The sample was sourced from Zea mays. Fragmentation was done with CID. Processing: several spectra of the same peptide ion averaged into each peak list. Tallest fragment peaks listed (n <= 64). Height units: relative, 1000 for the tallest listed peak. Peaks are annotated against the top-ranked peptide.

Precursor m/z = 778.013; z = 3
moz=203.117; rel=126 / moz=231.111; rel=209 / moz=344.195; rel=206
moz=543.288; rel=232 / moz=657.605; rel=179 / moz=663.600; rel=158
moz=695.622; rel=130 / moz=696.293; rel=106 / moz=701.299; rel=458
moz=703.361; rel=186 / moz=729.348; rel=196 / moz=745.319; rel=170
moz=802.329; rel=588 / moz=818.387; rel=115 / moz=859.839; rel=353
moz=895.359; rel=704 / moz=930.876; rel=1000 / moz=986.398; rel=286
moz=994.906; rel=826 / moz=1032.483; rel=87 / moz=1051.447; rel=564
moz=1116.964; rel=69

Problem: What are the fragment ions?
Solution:
- a2, 203.117
- b2, 231.111
- b3, 344.195
- b5, 543.288
- y18^3, 663.600
- y12^2, 696.293
- y19^3, 701.299
- y6, 703.361
- b7, 729.348
- y14^2, 802.329
- y7, 818.387
- y15^2, 859.839
- y16^2, 895.359
- y17^2, 930.876
- y18-17^2, 986.398
- y18^2, 994.906
- y9, 1032.483
- y19^2, 1051.447
- y20^2, 1116.964

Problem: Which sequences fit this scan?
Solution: VMIQAADPDEDDDVDSERPSK
ID confidence: 99%